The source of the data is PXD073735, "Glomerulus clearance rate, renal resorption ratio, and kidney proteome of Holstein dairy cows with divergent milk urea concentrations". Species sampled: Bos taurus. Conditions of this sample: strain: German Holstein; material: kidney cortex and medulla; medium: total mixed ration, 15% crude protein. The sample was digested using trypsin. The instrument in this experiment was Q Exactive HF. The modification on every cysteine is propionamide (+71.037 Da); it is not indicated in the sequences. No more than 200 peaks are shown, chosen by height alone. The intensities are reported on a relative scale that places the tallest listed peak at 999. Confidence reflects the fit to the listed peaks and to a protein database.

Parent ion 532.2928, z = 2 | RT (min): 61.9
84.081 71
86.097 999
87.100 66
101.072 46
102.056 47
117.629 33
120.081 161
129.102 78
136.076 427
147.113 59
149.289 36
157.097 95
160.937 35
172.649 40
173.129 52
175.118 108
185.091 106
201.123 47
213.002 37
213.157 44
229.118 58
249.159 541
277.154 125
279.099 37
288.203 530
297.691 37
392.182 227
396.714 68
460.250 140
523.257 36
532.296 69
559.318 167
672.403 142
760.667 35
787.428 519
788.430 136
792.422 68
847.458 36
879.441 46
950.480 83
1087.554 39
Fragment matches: immonium L/I at 86.097; a2 at 249.159; y2 at 288.203; y7 at 787.428; immonium Y at 136.076; b3 at 392.182; y5 at 559.318; y6 at 672.403; y4 at 460.250; y7 M+1 at 788.430; b2 at 277.154; y1 at 175.118; int VG at 157.097; int VG-CO at 129.102; immonium L/I M+1 at 87.100; int DL at 229.118; int DL-CO at 201.123; int LV at 213.157; int YD at 279.099
Best hit: LYDLVGDLR
Probability correct: 99%
Mass error: +0.1 ppm | Matched intensity: 78% | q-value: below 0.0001 | Neutral mass: 1062.571 Da | Order taken from the database: L1-Y2, G6-D7